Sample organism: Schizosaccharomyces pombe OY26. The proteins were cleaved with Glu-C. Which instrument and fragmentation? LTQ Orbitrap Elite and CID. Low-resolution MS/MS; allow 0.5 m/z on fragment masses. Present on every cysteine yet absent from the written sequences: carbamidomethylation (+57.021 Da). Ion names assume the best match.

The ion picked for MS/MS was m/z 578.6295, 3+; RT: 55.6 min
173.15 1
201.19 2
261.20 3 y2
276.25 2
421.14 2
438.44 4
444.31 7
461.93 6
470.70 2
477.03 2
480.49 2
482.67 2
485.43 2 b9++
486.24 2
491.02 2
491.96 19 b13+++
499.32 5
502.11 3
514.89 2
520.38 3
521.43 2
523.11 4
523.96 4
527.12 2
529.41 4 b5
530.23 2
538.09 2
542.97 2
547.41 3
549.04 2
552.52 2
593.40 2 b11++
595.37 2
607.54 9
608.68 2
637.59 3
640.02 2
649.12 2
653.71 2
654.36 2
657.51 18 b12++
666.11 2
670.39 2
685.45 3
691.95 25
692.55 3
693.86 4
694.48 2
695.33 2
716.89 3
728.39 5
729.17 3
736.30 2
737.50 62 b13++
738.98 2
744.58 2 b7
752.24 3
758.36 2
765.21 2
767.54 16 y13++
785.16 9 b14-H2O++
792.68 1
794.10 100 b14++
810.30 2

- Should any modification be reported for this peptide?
  No.

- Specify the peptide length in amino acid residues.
  15 residues long.

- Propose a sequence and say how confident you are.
  SLSLKTNPKSEQCLE - 99%

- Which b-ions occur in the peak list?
  b5, b7, b9, b11, b12, b13 and b14.

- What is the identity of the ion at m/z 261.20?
  That peak, m/z 261.20, is y2: the last 2 residues (LE), charge 1+.

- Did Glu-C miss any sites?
  Yes, 1: after E11.

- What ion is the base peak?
  The peak at m/z 794.10 belongs to b14++, i.e. the first 14 residues (SLSLKTNPKSEQCL), charge 2+.